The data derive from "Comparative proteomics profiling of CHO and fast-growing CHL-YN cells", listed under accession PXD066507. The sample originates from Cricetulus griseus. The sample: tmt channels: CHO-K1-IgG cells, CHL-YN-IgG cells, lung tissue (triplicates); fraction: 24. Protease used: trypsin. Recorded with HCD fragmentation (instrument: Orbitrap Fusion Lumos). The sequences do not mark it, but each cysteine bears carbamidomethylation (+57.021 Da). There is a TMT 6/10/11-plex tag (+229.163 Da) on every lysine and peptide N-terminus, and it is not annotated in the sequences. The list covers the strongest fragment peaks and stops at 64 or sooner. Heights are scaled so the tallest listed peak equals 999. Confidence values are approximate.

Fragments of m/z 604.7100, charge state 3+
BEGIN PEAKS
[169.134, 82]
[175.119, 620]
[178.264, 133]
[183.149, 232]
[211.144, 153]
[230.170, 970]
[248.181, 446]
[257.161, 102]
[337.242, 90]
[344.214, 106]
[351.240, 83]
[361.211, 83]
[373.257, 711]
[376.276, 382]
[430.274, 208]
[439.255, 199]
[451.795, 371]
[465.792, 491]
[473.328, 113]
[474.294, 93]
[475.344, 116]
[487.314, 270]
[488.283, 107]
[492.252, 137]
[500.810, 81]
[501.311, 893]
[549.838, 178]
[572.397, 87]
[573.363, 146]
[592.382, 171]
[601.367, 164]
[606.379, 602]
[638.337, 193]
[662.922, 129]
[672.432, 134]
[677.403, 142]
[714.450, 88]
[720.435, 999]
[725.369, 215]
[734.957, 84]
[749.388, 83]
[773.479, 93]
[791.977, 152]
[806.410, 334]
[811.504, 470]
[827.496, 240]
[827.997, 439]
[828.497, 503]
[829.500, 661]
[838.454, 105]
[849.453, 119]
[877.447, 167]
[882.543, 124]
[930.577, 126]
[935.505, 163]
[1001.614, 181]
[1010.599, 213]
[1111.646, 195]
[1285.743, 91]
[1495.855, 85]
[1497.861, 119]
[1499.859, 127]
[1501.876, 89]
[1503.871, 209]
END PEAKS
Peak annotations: 175.12 y1, 373.26 y3, 488.28 y4, 601.37 y5, 714.45 y6, 811.50 y7, 882.54 y8, 1010.60 y10, 1111.65 y11, 734.96 y12^2+, 344.21 b1, 351.24 b2^2+, 430.27 b4^2+, 930.58 b5, 465.79 b5^2+, 1001.61 b6, 501.31 b6^2+, 549.84 b7^2+, 606.38 b8^2+, 662.92 b9^2+, 720.44 b10^2+, 257.16 y2-17, 183.15 int. PI-28, 211.14 int. PI, 439.26 int. PIID, 230.17 tag ion
Matches:
- NKTGAAPIIDVVR (confident, 99%)
Modified residues: only the fixed ones | Calculated mass: 1811.1035 Da | Error: +2.6 ppm | Bonds covered: 11 of 12 | Organism: Cricetulus griseus | Neutral mass: 1811.108 Da | Order taken from the database: none